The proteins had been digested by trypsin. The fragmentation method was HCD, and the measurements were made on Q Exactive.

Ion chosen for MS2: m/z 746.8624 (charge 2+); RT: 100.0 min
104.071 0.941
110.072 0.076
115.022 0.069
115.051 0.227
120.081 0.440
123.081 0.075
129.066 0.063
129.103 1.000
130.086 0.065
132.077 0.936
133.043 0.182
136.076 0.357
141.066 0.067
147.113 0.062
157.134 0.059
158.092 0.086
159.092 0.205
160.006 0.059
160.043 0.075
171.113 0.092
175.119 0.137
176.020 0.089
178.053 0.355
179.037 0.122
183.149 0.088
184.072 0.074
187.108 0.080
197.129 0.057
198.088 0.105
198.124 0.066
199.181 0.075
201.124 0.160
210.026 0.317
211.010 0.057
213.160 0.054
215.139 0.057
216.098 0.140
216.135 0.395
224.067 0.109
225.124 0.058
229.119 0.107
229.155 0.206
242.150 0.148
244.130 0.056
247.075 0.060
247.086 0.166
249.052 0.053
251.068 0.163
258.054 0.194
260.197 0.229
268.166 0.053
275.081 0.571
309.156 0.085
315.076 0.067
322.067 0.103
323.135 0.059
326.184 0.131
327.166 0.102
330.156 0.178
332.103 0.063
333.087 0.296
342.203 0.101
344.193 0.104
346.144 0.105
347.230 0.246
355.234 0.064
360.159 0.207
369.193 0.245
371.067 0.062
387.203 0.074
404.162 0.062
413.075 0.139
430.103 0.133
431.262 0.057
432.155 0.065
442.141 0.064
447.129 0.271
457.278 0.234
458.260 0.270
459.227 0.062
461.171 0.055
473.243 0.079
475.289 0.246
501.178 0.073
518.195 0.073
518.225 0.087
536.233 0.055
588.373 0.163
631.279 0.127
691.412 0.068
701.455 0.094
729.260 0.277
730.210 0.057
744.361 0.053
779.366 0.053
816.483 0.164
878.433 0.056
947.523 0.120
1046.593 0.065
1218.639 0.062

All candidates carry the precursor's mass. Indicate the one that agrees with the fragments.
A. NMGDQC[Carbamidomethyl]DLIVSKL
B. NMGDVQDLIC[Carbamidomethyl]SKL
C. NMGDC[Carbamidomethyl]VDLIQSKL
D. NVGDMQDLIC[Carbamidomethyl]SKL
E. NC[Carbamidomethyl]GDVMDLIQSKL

Option: E; peptide: NC[Carbamidomethyl]GDVMDLIQSKL. b and y ions that find a matching peak: 3 for A, 2 for B, 6 for C, 2 for D and 12 for E.

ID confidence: very high
Identified fragments:
133.043,immonium C(cam)
247.086,a2
258.054,b2-NH3
260.197,y2
275.081,b2
315.076,b3-NH3
326.184,QSK-H2O internal
332.103,b3
333.087,C[Carbamidomethyl]GD internal
342.203,DLI internal
344.193,QSK internal
346.144,DVM internal
347.230,y3
355.234,LIQ internal
360.159,MDL internal
430.103,b4-NH3
432.155,C[Carbamidomethyl]GDV internal
447.129,b4
457.278,y4-H2O
458.260,y4-NH3
459.227,VMDL internal
461.171,DVMD internal
473.243,MDLI internal
475.289,y4
588.373,y5
701.455,y6
816.483,y7
947.523,y8
1046.593,y9
1218.639,y11